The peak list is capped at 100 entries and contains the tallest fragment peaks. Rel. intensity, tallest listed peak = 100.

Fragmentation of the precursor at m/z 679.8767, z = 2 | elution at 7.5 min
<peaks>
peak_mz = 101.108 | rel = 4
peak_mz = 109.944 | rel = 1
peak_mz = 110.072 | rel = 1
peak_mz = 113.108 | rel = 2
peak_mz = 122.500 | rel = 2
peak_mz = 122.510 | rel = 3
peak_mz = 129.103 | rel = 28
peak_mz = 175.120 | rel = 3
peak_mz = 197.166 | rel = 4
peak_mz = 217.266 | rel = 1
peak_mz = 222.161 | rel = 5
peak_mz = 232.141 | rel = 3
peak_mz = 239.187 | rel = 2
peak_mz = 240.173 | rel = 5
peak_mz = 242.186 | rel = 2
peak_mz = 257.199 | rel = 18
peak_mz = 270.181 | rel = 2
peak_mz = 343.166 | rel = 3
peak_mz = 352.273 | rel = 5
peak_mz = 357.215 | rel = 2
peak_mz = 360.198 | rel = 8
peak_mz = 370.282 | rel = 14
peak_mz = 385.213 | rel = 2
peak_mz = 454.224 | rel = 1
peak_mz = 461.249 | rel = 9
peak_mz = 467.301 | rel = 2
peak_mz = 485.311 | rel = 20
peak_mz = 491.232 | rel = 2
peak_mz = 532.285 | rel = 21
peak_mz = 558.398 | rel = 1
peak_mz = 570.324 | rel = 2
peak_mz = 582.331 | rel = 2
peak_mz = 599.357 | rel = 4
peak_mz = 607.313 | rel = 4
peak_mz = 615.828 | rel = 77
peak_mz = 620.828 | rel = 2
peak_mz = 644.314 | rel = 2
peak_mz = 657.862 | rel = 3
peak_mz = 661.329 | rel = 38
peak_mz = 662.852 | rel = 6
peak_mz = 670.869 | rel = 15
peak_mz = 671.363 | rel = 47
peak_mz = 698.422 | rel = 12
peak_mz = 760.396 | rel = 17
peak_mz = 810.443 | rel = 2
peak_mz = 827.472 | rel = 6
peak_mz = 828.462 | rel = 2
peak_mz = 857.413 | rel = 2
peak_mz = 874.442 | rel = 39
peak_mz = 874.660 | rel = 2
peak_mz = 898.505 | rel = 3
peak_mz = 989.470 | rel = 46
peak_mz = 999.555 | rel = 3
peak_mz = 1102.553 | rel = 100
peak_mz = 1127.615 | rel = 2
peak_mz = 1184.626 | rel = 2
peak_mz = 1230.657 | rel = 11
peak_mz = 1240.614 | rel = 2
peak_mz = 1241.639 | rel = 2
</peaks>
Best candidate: KKLDNVEATGAGR
P(correct): 99%
Calculated monoisotopic mass: 1357.7314 Da
Explained intensity: 87%
Backbone bonds with an ion: 11 of 12
Species: Nitratidesulfovibrio vulgaris
Observed mass: 1357.739 Da
Assigned peaks: 101.108 is a1, 175.120 is y1, 232.141 is y2, 239.187 is b2-H2O, 240.173 is b2-NH3, 242.186 is internal KL, 257.199 is b2, 352.273 is b3-H2O, 357.215 is internal KLD, 360.198 is y4, 370.282 is b3, 461.249 is y5, 467.301 is b4-H2O, 485.311 is b4, 532.285 is y6, 582.331 is b5-NH3, 599.357 is b5, 607.313 is y12-NH3^2+, 615.828 is y12^2+, 661.329 is y7, 670.869 is parent-H2O^2+, 671.363 is parent-NH3^2+, 698.422 is b6, 760.396 is y8, 810.443 is b7-NH3, 827.472 is b7, 857.413 is y9-NH3, 874.442 is y9, 898.505 is b8, 989.470 is y10, 999.555 is b9, 1102.553 is y11, 1127.615 is b11, 1184.626 is b12, 1230.657 is y12

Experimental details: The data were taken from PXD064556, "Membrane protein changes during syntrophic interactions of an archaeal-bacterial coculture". The study's record names Nitratidesulfovibrio vulgaris str. Hildenborough and Methanococcus maripaludis S2. Recorded for this sample: material: whole cells; medium: CCMA medium, anaerobic, 37 °C; time: stationary phase. The protease here was trypsin. The instrument was Orbitrap Exploris 480, and the fragmentation method was HCD.